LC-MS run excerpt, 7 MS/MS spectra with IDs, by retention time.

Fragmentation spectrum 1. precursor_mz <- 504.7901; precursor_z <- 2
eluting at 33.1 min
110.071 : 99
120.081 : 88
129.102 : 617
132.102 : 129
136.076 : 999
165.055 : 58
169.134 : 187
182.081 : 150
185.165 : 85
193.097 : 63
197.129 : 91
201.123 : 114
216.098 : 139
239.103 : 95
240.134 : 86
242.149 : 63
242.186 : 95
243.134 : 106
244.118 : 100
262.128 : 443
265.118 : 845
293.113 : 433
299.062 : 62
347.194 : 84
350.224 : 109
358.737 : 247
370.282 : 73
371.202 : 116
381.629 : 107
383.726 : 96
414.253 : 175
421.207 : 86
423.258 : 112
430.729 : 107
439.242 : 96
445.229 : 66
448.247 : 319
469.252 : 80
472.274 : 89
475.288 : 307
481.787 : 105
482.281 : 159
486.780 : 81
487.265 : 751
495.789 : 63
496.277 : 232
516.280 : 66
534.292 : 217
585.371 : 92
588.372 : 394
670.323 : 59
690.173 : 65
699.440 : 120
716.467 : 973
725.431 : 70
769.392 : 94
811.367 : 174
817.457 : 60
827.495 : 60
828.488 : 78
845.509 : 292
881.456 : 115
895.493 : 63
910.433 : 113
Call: YEKIKSQL [confident, 99%]
Chemical formula: C46H77N11O14 | Mass error: +0.5 ppm | Bonds covered: 6 of 7
Interpreted peaks: y1 (132.102), y3 (347.194), y4 (475.288), y5 (588.372), y6 (716.467), y6²⁺ (358.737), y7 (845.509), y7²⁺ (423.258), b2 (293.113), b3 (421.207), b4 (534.292), b7²⁺ (439.242), y2-H2O (242.149), y2-NH3 (243.134), y6-NH3 (699.440), y6-NH3²⁺ (350.224), y7-H2O (827.495), y7-NH3 (828.488), y7-H2O²⁺ (414.253), b4-H2O (516.280), b7-NH3²⁺ (430.729), a2 (265.118), precursor-H2O²⁺ (495.789), precursor-NH3²⁺ (496.277), internal SQ (216.098), internal KI (242.186), internal KIK (370.282), Imm-Y (136.076)

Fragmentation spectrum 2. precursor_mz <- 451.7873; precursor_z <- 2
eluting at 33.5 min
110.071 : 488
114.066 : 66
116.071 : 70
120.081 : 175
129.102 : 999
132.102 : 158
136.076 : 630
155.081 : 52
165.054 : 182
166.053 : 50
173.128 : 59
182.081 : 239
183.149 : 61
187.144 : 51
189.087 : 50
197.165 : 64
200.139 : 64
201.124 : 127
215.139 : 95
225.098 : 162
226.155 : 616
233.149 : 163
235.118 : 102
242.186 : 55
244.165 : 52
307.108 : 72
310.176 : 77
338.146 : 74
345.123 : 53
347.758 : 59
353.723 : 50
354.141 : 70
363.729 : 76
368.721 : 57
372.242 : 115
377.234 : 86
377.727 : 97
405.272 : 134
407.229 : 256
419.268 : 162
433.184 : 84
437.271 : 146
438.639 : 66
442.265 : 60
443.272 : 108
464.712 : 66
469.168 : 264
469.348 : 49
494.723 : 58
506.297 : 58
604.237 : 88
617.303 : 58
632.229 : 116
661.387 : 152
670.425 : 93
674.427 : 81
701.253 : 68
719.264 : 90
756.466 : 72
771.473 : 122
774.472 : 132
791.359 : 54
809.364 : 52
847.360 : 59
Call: KIKVSNTL [confident, 99%]
Chemical formula: C40H75N11O12 | Mass error: +0.4 ppm | Bonds covered: 5 of 7
Interpreted peaks: y1 (132.102), y2 (233.149), y6 (661.387), y7 (774.472), b2 (242.186), b4 (469.348), b6 (670.425), b7 (771.473), y2-H2O (215.139), y7-H2O (756.466), b7-H2O²⁺ (377.234), b7-NH3²⁺ (377.727), precursor-NH3²⁺ (443.272)
Probably co-isolated: HSEDYSKVPKY (3+), giving y1 (182.081), b2 (225.098), y2 (310.176), b3 (354.141), y3 (407.229), b4 (469.168), y4 (506.297), b5 (632.229), b6 (719.264), b7 (847.360)

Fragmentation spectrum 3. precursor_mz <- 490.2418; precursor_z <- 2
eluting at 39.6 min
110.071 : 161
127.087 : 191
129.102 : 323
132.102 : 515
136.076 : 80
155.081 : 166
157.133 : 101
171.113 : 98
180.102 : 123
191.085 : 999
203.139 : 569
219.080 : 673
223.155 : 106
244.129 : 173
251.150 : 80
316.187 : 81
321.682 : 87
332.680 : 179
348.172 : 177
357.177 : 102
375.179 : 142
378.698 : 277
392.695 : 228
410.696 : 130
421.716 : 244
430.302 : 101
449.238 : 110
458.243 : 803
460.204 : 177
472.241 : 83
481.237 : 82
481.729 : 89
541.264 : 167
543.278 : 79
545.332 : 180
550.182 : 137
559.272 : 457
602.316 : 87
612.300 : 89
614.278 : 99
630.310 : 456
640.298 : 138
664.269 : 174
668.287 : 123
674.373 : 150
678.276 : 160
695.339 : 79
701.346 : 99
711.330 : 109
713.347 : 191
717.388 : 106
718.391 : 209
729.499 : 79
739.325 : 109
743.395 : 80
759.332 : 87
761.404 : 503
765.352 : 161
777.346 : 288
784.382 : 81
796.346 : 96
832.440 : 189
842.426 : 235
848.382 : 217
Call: M(+15.99)ASEDKVAL [confident, 99%]
Chemical formula: C40H70N10O16S | Mass error: -0.2 ppm | Bonds covered: 8 of 8
Interpreted peaks: y1 (132.102), y2 (203.139), y4 (430.302), y5 (545.332), y6 (674.373), y7 (761.404), y8 (832.440), b2 (219.080), b5 (550.182), b6 (678.276), b7 (777.346), b8 (848.382), y7-H2O (743.395), b2-CH4SO (155.081), b6-CH4SO (614.278), b7-CH4SO (713.347), b7-H2O (759.332), b8-CH4SO (784.382), a2 (191.085), precursor-CH4SO²⁺ (458.243), precursor-H2O²⁺ (481.237), precursor-NH3²⁺ (481.729), internal SEDK (460.204), internal EDKV (472.241)

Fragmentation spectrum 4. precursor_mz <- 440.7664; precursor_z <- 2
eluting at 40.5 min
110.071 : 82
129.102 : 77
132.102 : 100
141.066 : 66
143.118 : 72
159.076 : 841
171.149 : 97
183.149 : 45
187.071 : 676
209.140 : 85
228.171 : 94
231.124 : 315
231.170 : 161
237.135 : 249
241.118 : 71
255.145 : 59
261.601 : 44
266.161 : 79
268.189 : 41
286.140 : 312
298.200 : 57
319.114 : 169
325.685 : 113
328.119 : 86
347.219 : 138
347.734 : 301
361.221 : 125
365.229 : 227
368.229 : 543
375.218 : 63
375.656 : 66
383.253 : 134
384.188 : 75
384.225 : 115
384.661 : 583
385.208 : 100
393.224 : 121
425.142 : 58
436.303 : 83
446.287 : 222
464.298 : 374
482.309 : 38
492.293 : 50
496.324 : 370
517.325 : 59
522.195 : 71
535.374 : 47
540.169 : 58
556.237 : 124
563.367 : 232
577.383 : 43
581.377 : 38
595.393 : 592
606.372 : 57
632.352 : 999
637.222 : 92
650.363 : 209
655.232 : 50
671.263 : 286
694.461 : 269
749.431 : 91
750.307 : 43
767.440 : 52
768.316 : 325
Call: DAVVKHVL [confident, 99%]
Chemical formula: C40H69N11O11 | Mass error: +0.5 ppm | Bonds covered: 7 of 7
Interpreted peaks: y1 (132.102), y2 (231.170), y3 (368.229), y4 (496.324), y5 (595.393), y5²⁺ (298.200), y6 (694.461), y6²⁺ (347.734), y7²⁺ (383.253), b2 (187.071), b3 (286.140), b4 (385.208), b6 (650.363), b6²⁺ (325.685), b7 (749.431), b7²⁺ (375.218), b6-H2O (632.352), a2 (159.076), internal HV-CO (209.140), internal VK (228.171), internal HV (237.135), internal KH (266.161), internal VKH (365.229), internal VVKH (464.298), Imm-H (110.071)
Probably co-isolated: LPDGDHDL (2+), giving y3 (384.188), y5 (556.237), y6 (671.263), b7 (750.307), y7 (768.316)

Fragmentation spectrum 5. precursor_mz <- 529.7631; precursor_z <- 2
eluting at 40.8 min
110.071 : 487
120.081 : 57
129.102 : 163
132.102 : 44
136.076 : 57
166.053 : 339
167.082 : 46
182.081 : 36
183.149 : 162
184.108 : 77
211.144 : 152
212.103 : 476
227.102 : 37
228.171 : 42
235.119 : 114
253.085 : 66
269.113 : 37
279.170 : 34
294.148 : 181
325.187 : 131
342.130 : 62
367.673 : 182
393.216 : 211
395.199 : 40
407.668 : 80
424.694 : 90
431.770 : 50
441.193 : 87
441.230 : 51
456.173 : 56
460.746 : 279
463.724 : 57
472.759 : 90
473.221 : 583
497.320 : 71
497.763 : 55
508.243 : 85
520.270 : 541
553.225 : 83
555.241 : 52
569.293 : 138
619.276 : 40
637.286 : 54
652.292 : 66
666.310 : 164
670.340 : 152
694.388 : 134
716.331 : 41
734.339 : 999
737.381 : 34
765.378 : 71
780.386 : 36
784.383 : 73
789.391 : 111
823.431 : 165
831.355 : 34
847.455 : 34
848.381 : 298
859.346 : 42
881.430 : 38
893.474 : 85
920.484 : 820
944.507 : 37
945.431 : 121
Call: LPNPEDVKM(+15.99) [confident, 99%]
Chemical formula: C45H75N11O16S | Mass error: +0.2 ppm | Bonds covered: 8 of 8
Interpreted peaks: y1 (166.053), y2 (294.148), y3 (393.216), y4 (508.243), y5 (637.286), y6 (734.339), y6²⁺ (367.673), y7 (848.381), y7²⁺ (424.694), y8 (945.431), y8²⁺ (473.221), b2 (211.144), b3 (325.187), b6 (666.310), b7 (765.378), b8 (893.474), y5-H2O (619.276), y6-CH4SO (670.340), y6-H2O (716.331), y7-CH4SO (784.383), y7-NH3 (831.355), y8-CH4SO (881.430), a2 (183.149), a7 (737.381), precursor-CH4SO²⁺ (497.763), internal PN-CO (184.108), internal PN (212.103), internal PE (227.102), internal VK (228.171), internal PED (342.130), internal NPED (456.173), internal PNPED (553.225), internal PEDVK (569.293), internal PNPEDV (652.292)

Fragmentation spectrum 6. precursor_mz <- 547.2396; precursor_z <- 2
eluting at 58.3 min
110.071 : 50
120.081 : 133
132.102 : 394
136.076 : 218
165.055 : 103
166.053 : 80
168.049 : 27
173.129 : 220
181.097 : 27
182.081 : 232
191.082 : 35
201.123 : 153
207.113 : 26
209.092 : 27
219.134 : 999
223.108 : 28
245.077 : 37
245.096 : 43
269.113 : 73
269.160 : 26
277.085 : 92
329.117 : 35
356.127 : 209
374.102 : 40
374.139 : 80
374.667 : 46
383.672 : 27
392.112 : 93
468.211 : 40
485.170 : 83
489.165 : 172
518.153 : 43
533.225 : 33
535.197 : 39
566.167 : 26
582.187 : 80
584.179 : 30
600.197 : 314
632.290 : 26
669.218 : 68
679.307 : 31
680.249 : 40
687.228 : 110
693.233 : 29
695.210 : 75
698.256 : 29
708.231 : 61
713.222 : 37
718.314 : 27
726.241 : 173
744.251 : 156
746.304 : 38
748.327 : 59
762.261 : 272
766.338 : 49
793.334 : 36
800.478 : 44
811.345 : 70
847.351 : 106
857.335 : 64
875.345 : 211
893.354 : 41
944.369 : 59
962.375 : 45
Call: EPM(+15.99)EDSGISL [fairly confident, 90%]
Chemical formula: C44H72N10O20S | Mass error: +0.1 ppm | Bonds covered: 4 of 9
Interpreted peaks: y1 (132.102), y2 (219.134), b3 (374.139), b7 (762.261), b8 (875.345), b9 (962.375), y2-H2O (201.123), b2-H2O (209.092), b3-H2O (356.127), b4-H2O (485.170), b5-H2O (600.197), b6-H2O (687.228), b7-H2O (744.251), b8-CH4SO (811.345), b8-H2O (857.335), b9-H2O (944.369), a8 (847.351), internal ED (245.077), internal PM(+15.99) (245.096), internal M(+15.99)E (277.085), internal M(+15.99)ED-H2O (374.102), internal M(+15.99)ED (392.112), internal PM(+15.99)ED (489.165)

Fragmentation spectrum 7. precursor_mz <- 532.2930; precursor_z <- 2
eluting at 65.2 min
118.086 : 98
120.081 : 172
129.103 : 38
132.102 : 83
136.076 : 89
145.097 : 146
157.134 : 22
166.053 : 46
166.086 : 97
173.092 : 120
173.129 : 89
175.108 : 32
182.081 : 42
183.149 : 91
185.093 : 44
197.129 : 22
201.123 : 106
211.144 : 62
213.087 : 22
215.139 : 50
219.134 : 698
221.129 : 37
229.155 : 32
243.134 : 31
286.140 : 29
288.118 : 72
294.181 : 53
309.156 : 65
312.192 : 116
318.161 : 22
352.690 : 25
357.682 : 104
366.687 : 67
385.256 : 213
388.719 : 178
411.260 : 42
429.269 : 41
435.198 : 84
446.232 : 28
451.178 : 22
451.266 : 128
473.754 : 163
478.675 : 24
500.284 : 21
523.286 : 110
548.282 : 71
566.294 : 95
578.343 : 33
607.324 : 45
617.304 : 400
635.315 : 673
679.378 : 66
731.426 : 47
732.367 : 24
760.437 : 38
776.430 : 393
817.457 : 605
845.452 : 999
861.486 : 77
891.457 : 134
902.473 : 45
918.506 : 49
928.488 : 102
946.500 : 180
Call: RYDLSPITV [confident, 99%]
Chemical formula: C48H78N12O15 | Mass error: +0.5 ppm | Bonds covered: 6 of 8
Interpreted peaks: y1 (118.086), y2 (219.134), y4 (429.269), b3 (435.198), b4 (548.282), b5 (635.315), b5²⁺ (318.161), b6 (732.367), b6²⁺ (366.687), b7 (845.452), b8 (946.500), b8²⁺ (473.754), y2-H2O (201.123), y4-H2O (411.260), b5-H2O (617.304), b5-H2O²⁺ (309.156), b6-H2O²⁺ (357.682), b8-H2O (928.488), a5 (607.324), a7 (817.457), a8 (918.506), precursor-H2O²⁺ (523.286), internal PI-CO (183.149), internal SP (185.093), internal IT-H2O (197.129), internal PI (211.144), internal IT (215.139), internal PIT-H2O (294.181), internal PIT (312.192), Imm-Y (136.076)

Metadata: Organism(s): Homo sapiens. Sample details: extract: HLA-I bound peptides (immunoprecipitation). No protease was added before measurement. Instrument used: Orbitrap Fusion Lumos. Fragmentation used: HCD.